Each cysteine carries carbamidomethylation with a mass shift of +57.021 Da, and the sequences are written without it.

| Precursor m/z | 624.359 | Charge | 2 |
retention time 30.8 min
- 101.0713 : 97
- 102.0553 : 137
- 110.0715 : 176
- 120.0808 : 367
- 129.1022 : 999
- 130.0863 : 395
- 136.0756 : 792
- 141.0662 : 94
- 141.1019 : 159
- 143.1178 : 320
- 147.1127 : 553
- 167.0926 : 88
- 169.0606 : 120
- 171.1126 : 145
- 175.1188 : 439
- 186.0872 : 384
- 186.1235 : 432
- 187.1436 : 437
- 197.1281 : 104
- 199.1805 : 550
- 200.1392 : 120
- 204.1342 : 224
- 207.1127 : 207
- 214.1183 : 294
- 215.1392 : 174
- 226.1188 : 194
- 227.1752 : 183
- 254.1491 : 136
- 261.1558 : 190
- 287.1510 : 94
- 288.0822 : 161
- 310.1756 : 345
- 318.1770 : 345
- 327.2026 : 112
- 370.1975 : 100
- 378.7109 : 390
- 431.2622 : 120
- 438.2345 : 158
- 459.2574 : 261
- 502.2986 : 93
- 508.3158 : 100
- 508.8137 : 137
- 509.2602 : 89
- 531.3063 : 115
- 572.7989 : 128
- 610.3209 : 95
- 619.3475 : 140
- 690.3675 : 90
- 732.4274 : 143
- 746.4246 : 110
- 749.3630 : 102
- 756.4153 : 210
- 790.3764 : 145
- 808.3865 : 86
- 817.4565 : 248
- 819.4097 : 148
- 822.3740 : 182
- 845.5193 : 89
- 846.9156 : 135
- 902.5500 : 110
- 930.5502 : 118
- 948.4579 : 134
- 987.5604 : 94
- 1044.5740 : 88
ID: FRETVLALGGGK
Match confidence: 99%
Modifications: none | Molecular formula: C56H94N16O16 | Calculated mass: 1246.7034 Da | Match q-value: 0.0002 | Residues the ladder does not order: F1-L6
Ions assigned:
147.1127,y1
204.1342,y2
261.1558,y3
318.1770,y4
431.2622,y5
502.2986,y6
746.4246,b6
817.4565,b7
987.5604,b9
1044.5740,b10
129.1022,y1-H2O
130.0863,y1-NH3
186.1235,y2-H2O
287.1510,b2-NH3
102.0553,Imm-E
120.0808,Imm-F

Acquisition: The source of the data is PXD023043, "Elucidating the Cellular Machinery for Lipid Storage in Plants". Organism of origin: Nicotiana benthamiana. Sample details: material: leaf GFP affinity capture eluate; extract: GFP-Trap pull-down, in-gel trypsin digest. enzyme=trypsin. Measured on Q Exactive.